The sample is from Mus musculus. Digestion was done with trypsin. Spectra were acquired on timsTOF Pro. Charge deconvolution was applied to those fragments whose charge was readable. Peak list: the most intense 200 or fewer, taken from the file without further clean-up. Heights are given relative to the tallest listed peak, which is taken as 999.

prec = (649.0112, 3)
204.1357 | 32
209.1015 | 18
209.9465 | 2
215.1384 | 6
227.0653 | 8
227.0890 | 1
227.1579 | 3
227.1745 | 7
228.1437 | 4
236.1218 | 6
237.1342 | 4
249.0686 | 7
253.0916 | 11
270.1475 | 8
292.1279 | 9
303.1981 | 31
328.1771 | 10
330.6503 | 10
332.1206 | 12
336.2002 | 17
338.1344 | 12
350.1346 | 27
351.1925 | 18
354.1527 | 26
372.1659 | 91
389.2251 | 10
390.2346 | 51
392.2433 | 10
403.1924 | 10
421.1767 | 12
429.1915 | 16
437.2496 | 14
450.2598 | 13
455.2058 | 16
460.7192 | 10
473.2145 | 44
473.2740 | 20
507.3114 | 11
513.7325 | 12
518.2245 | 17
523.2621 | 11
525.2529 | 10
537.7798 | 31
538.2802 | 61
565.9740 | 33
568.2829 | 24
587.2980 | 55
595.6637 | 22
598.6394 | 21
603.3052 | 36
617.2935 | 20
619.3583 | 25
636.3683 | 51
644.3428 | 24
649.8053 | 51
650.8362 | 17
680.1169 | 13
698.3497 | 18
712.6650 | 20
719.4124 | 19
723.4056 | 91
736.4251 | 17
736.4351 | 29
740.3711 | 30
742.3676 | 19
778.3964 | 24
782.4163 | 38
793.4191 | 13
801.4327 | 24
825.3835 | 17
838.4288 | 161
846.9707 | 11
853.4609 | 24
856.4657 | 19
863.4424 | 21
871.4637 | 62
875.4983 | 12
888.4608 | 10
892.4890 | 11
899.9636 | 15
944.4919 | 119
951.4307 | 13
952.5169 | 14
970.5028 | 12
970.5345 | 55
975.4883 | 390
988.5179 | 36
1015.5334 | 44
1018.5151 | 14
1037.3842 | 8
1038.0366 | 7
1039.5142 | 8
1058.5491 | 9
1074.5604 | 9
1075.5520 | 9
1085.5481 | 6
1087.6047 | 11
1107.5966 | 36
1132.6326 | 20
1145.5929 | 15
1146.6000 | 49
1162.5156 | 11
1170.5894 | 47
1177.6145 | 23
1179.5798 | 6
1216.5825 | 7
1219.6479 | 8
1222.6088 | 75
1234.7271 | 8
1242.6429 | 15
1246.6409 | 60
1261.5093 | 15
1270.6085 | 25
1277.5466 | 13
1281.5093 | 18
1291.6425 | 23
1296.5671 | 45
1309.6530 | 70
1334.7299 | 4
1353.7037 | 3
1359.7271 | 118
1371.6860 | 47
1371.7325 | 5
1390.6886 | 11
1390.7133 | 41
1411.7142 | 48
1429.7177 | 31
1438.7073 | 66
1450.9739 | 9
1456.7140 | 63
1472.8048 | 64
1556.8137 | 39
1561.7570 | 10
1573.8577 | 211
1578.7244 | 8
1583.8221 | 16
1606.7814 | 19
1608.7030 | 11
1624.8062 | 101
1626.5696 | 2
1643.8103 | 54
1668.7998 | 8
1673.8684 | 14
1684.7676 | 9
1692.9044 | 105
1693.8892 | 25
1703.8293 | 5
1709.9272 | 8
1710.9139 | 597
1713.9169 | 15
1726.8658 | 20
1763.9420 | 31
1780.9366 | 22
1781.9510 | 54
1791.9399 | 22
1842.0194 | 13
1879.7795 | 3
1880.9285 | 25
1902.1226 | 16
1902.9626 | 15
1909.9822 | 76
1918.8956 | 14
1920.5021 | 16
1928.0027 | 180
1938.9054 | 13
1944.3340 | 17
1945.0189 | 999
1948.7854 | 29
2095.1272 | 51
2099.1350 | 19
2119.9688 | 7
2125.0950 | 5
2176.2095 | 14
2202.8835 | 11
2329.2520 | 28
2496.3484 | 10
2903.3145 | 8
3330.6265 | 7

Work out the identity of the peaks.
204.1357 y_2, 209.1015 AH internal, 215.1384 TL internal, 227.1745 LI internal, 237.1342 VH internal, 253.0916 HD internal, 303.1981 y_3, 332.1206 DSF-H2O internal, 350.1346 DSF internal, 354.1527 b_3-H2O, 372.1659 b_3, 390.2346 y_4, 455.2058 b_4-H2O, 473.2145 b_4, 537.7798 y_10++, 568.2829 b_5-H2O, 636.3683 y_6, 723.4056 y_7, 778.3964 b_14++, 782.4163 b_7-H2O, 838.4288 y_8, 853.4609 b_8-H2O, 871.4637 b_8, 899.9636 b_17++, 952.5169 b_9-H2O, 970.5345 b_9, 975.4883 y_9, 1074.5604 y_10, 1107.5966 b_10, 1145.5929 y_11, 1222.6088 b_11, 1246.6409 y_12, 1291.6425 b_12-H2O, 1309.6530 b_12, 1359.7271 y_13, 1438.7073 b_13-H2O, 1456.7140 b_13, 1472.8048 y_14, 1556.8137 y_15-NH3, 1573.8577 y_15, 1624.8062 b_15-H2O, 1692.9044 y_16-H2O, 1710.9139 y_16, 1763.9420 y_17-H2O, 1781.9510 y_17, 1945.0189 parent

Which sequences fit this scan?
- YAHTLITAVHDSFVSVGK	99%

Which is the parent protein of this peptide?
Telomere-associated protein RIF1 (Rif1, Q6PR54), residues 470 to 487.

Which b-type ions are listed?
b3, b4, b8, b9, b10, b11, b12, b13, b14 and b17.

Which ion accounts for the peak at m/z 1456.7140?
Peak m/z 1456.7140 -> b_13: the first 13 residues (YAHTLITAVHDSF), charge 1+.

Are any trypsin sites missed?
Missed cleavages: none.